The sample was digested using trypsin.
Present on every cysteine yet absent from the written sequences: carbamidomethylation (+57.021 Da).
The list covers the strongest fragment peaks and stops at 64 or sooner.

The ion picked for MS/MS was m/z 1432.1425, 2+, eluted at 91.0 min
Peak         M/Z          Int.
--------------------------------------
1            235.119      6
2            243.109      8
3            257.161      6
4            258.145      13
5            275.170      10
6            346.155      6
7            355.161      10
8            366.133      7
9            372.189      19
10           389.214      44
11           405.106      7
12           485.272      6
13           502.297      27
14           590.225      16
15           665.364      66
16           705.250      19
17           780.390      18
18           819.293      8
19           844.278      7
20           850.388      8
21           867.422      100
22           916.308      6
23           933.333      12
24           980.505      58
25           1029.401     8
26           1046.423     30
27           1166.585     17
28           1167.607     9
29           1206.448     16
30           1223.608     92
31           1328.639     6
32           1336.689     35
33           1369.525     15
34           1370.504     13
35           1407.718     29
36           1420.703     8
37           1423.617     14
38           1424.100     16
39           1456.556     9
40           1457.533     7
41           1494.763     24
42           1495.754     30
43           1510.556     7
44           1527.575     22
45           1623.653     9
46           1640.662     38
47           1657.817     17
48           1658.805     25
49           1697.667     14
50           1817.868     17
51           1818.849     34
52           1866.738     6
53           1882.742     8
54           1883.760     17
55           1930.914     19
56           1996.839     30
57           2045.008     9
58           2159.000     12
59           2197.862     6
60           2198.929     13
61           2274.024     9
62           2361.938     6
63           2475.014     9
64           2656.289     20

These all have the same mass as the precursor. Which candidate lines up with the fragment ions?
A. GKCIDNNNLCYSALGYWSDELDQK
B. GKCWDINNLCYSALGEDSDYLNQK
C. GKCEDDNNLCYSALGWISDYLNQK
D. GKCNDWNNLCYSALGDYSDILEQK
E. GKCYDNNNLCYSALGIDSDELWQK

C, which is GKCEDDNNLCYSALGWISDYLNQK.

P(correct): 0.99
Ions assigned:
243.109  int. NQ
257.161  y2-H2O
258.145  y2-NH3
275.170  y2
346.155  b3
372.189  y3-NH3
389.214  y3
405.106  int. CED
485.272  y4-NH3
502.297  y4
590.225  b5
665.364  y5
705.250  b6
780.390  y6
819.293  b7
850.388  y7-NH3
867.422  y7
916.308  b8-NH3
933.333  b8
980.505  y8
1029.401  b9-NH3
1046.423  b9
1166.585  y9
1206.448  b10
1223.608  y10
1336.689  y11
1369.525  b11
1407.718  y12
1423.617  precursor-NH3++
1456.556  b12
1494.763  y13
1495.754  y13 13C
1510.556  b13-NH3
1527.575  b13
1623.653  b14-NH3
1640.662  b14
1657.817  y14
1697.667  b15
1817.868  y15
1866.738  b16-NH3
1883.760  b16
1930.914  y16
1996.839  b17
2045.008  y17
2159.000  y18
2198.929  b19
2274.024  y19
2361.938  b20
2475.014  b21